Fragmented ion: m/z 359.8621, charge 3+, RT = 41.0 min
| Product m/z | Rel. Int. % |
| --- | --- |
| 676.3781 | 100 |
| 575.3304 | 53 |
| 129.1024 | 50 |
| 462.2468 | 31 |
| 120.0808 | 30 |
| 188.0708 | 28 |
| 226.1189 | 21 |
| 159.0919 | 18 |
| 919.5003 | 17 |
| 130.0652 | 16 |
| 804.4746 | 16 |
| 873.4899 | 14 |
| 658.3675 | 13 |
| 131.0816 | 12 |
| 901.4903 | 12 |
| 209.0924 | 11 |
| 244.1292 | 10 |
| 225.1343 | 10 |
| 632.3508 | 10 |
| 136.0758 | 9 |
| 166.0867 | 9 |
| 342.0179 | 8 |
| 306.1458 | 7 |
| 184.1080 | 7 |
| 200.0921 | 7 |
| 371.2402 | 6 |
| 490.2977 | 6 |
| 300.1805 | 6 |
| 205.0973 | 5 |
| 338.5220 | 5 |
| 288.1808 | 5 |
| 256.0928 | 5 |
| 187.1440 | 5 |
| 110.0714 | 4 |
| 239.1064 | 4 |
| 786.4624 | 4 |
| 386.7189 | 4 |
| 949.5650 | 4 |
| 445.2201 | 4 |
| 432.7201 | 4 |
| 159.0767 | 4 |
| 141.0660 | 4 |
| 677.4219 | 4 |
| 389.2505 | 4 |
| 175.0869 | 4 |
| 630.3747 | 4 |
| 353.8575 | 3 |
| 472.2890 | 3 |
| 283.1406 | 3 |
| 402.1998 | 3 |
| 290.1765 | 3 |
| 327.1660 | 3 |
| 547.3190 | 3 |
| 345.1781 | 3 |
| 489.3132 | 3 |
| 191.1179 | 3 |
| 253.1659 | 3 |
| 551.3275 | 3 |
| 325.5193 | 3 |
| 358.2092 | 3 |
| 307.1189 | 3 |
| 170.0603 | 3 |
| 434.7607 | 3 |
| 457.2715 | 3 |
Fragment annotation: y1 at 205.0973, y2 at 306.1458, y3 at 462.2468, y4 at 575.3304, y5 at 676.3781, y6 at 804.4746, y7 at 919.5003, b2 at 159.0767, b4 at 402.1998, b7++ at 386.7189, y3-NH3 at 445.2201, y5-H2O at 658.3675, y6-H2O at 786.4624, y7-H2O at 901.4903, b2-H2O at 141.0660, b3-H2O at 256.0928, a2 at 131.0816, parent-H2O+++ at 353.8575, int. DK at 244.1292, int. TDK-H2O at 327.1660, int. TDK at 345.1781, int. TLR at 371.2402, int. TLRT at 472.2890, immonium W at 159.0919
Interpretation: GTDKTLRTW
How sure: almost certain
Modified residues: none
Elemental formula: C47H76N14O15
Precursor error: +2.8 ppm
Intensity explained: 51%
Bonds covered: 7 of 8
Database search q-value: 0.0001
Protein match: p21-activated protein kinase-interacting protein 1 (PAK1IP1, Q9NWT1)
Location: 142-150
Protein's organism: Homo sapiens
Stretches of unproven order: G1-T2

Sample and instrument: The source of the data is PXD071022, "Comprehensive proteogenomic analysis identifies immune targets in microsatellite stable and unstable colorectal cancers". The sample analysed here came from Homo sapiens. Conditions of this sample: material: primary tumor tissue (colon); clinical group: colorectal adenocarcinoma; extract: HLA class I peptides (W6/32 immunoprecipitation). Digestion enzyme: none used. Note that the instrument was Orbitrap Ascend.